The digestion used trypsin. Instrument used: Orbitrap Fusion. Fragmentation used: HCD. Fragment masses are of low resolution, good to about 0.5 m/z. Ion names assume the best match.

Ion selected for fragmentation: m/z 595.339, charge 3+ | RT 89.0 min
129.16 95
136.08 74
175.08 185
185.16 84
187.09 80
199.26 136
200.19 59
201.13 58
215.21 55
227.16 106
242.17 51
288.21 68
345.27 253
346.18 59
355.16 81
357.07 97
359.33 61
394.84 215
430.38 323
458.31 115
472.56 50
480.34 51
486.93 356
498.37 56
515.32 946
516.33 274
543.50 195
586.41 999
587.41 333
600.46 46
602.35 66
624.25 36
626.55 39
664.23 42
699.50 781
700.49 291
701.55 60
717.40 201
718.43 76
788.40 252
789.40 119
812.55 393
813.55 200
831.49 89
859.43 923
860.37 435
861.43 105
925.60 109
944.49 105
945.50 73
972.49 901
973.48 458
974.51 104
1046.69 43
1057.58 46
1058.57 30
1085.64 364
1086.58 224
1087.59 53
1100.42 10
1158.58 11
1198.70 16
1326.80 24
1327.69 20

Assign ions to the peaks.
175.08 (y1+ +R), 288.21 (y2+ +L), 458.31 (y4+ +LG), 515.32 (y5+ +G), 586.41 (y6+ +A), 699.50 (y7+ +L), 812.55 (y8+ +L), 925.60 (y9+ +L), 602.35 (b6+), 717.40 (b7+ +D), 359.33 (b7++), 788.40 (b8+ +A), 394.84 (b8++), 859.43 (b9+ +A), 430.38 (b9++), 972.49 (b10+ +L), 486.93 (b10++), 1085.64 (b11+ +L), 543.50 (b11++), 1198.70 (b12+ +L), 1326.80 (b14+ +AG), 498.37 (y5-NH3+), 227.16 (b2-NH3+), 626.55 (b13-H2O++), 944.49 (a10+), 345.27 (y3+ or b3+), 516.33 (y5+ M+1), 587.41 (y6+ M+1), 700.49 (y7+ M+1), 718.43 (b7+ M+1), 789.40 (b8+ M+1), 813.55 (y8+ M+1), 860.37 (b9+ M+1), 973.48 (b10+ M+1), 1086.58 (b11+ M+1), 1327.69 (b14+ M+1)

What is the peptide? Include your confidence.
SRTAADDAALLLAGLGLR (confidence 99%)

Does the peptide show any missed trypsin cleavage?
Cleavage did not occur after R2; the total is 1.

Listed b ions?
b6, b7, b8, b9, b10, b11, b12 and b14.